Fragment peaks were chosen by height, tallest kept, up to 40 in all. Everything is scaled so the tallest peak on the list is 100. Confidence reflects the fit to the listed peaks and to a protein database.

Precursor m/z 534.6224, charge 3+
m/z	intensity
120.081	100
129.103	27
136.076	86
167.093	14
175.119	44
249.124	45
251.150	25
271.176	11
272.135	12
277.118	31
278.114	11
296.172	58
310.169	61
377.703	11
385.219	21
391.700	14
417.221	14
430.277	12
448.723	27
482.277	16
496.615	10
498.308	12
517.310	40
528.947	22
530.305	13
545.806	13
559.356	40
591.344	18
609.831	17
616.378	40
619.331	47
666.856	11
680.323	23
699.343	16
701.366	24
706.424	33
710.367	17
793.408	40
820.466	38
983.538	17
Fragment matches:
immonium F: 120.081
immonium Y: 136.076
b5++: 310.169
b5+: 619.331
y1+: 175.119
y5+: 559.356
y7+: 820.466
y6+: 706.424
b7++: 448.723
precursor-NH3+++: 528.947
b3+: 385.219
y8+: 983.538
b4+: 482.277
b6++: 391.700
b2+: 272.135
y2-NH3+: 271.176
internal YN: 278.114
Leading candidate: DRIPHYNFGTLLR, probability 99%
Modifications: none
Precursor mass error: -1.3 ppm
Bonds covered: 8 of 12
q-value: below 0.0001
Organism: Nematostella vectensis
Residues whose order the peaks leave open: D1-R2, G9-L12

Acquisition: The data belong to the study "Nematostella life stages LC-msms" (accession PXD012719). The sample material stems from Nematostella vectensis. The digesting enzyme was trypsin. The fragmentation method was HCD, and the measurements were made on Q Exactive.